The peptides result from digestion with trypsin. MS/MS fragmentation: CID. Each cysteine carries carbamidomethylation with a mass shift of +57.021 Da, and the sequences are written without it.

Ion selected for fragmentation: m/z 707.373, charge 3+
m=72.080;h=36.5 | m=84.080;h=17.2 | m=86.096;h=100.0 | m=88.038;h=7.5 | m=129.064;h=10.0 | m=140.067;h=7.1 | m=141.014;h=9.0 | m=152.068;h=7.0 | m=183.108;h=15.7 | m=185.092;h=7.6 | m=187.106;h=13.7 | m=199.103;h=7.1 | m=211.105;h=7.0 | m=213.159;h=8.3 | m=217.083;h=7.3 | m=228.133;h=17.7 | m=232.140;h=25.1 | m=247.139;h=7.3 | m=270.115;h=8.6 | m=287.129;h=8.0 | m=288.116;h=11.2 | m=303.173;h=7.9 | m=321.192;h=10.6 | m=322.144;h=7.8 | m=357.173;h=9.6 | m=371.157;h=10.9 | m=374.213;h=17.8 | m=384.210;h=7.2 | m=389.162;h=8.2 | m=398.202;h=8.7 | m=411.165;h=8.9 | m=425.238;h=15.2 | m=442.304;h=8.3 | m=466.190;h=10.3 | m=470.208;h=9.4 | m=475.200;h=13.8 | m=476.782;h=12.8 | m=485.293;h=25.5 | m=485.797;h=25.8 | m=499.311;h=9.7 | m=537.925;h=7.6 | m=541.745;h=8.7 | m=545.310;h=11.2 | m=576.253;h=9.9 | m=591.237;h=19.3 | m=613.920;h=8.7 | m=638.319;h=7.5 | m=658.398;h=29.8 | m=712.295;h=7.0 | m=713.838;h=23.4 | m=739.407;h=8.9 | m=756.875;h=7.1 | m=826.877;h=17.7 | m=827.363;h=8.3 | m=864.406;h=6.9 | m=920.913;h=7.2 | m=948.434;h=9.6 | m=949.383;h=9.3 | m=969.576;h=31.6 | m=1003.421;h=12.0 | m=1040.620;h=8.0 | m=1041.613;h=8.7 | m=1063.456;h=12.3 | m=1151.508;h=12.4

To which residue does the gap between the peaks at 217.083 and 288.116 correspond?
Difference 71.033, in line with alanine (A) (residue mass 71.037).

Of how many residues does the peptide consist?
20 residues.

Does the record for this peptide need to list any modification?
Yes. The peptide carries the following: carbamylation on K16.

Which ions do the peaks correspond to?
86.096 immonium L/I | 129.064 AG internal | 217.083 b2 | 232.140 y2 | 288.116 b3 | 303.173 y3 | 321.192 y6-NH3²⁺ | 371.157 b4-H2O | 374.213 y4 | 389.162 b4 | 476.782 y9-NH3²⁺ | 485.293 y9²⁺ | 485.797 y9²⁺ iso1 | 545.310 y5 | 591.237 b6-H2O | 658.398 y6 | 949.383 b9-H2O | 969.576 y9 | 1040.620 y10 | 1063.456 b10-NH3 | 1151.508 b11

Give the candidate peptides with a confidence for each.
ESATGYEQTLAPTLLK(+43.01)AAGR (confidence 90%)

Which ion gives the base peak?
Identity of m/z 86.096: immonium L/I - the immonium ion of leucine or isoleucine.

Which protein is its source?
Alpha/beta hydrolase (hydD, I3R523), residues 159 to 178.

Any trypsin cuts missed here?
No missed sites.

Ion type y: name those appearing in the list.
y2, y3, y4, y5, y6, y9 and y10.